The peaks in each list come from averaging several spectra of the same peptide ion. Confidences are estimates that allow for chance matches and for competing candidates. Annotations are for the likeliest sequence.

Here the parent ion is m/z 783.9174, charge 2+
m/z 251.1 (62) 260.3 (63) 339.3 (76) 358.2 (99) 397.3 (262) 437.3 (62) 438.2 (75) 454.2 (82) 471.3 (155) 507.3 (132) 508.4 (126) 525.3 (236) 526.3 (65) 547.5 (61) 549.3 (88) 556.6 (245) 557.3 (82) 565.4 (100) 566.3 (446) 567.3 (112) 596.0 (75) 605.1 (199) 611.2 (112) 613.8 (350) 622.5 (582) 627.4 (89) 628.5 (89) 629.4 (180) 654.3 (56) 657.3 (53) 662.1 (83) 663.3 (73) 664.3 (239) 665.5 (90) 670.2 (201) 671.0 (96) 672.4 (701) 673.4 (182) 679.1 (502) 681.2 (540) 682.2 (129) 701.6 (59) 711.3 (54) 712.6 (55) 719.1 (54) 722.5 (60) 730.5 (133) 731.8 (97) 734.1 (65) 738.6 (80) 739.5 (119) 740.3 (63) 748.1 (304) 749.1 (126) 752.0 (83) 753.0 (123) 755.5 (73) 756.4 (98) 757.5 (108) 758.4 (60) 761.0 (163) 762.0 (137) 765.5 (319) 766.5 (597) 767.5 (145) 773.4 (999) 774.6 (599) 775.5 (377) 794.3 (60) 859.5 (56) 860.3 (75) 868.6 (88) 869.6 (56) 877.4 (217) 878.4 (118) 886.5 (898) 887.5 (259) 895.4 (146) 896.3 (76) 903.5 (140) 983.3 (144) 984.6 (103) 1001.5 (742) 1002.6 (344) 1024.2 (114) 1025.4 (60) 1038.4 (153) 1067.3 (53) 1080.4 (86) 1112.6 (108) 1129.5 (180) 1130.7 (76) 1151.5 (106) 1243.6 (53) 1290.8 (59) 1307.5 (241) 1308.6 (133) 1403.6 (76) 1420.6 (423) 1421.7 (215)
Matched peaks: 260.3 = y2, 397.3 = y3, 525.3 = y4, 672.4 = y5, 773.4 = y6, 886.5 = y7, 1001.5 = y8, 1129.5 = y9, 565.4 = y9++, 1243.6 = y10, 622.5 = y10++, 679.1 = y11++, 438.2 = b4, 566.3 = b5, 681.2 = b6, 794.3 = b7, 895.4 = b8, 1307.5 = b11, 1420.6 = b12, 507.3 = y4-H2O, 755.5 = y6-H2O, 756.4 = y6-NH3, 1112.6 = y9-NH3, 549.3 = b5-NH3, 664.3 = b6-NH3, 877.4 = b8-H2O, 1403.6 = b12-NH3, 526.3 = y4 M+1, 567.3 = b5 M+1, 673.4 = y5 M+1, 682.2 = b6 M+1, 774.6 = y6 M+1, 887.5 = y7 M+1, 896.3 = b8 M+1, 1002.6 = y8 M+1, 1130.7 = y9 M+1, 1308.6 = b11 M+1, 1421.7 = b12 M+1
Proposed sequence: Q(-17.03)VLNQDLTFQHIK, 99%
Modifications: cyclisation to pyroglutamate on Q1 | Formula: C71H111N19O21 | Monoisotopic mass: 1565.8202 Da | Bond coverage: 11 of 12

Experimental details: Sample from Rattus norvegicus. Fragmentation | CID. Fragment tolerance: 0.5 m/z.